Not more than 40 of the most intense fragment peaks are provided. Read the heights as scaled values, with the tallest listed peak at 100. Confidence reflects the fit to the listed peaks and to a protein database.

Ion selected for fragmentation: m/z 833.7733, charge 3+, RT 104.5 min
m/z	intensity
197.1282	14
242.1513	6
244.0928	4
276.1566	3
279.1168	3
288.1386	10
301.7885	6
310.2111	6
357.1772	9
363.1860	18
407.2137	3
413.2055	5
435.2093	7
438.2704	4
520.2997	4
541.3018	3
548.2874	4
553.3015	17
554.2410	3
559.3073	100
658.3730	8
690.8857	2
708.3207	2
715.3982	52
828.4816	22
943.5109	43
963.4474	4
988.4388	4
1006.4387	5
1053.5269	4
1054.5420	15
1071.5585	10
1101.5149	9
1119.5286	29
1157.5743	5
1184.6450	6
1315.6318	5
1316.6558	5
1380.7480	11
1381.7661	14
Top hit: GVMFIC(+57.02)GGPSLPVLQDLGVPVSEK
Posterior probability: 0.99
Intensity explained: 86%
Bond coverage: 15 of 23
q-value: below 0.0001
From protein: Serine hydrolase domain-containing protein (SMACR_03778, A0A8S8ZE55)
Measured neutral mass: 2498.298 Da
Residues whose order the peaks leave open: G1-M3, G7-S10, P12-V13, P20-V21, E23-K24
Peak assignments:
- 559.3073: y5
- 715.3982: y7
- 943.5109: y9
- 1119.5286: b11
- 828.4816: y8
- 363.1860: y3
- 1054.5420: y10-NH3
- 197.1282: PV internal
- 1380.7480: y13
- 1071.5585: y10
- 288.1386: b3
- 357.1772: LQD internal
- 1101.5149: b11-H2O
- 658.3730: y6
- 435.2093: b4
- 242.1513: LQ internal
- 1184.6450: y11
- 310.2111: LPV internal
- 1006.4387: b10
- 1315.6318: b13
- 988.4388: b10-H2O
- 548.2874: b5
- 438.2704: PVLQ internal
- 244.0928: QD internal
- 541.3018: y5-H2O
- 279.1168: MF internal
- 276.1566: y2
- 690.8857: y13(2+)
- 708.3207: b6

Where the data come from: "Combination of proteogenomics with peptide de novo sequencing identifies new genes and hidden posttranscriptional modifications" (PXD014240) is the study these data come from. Species: Sordaria macrospora. The proteins were cleaved with trypsin.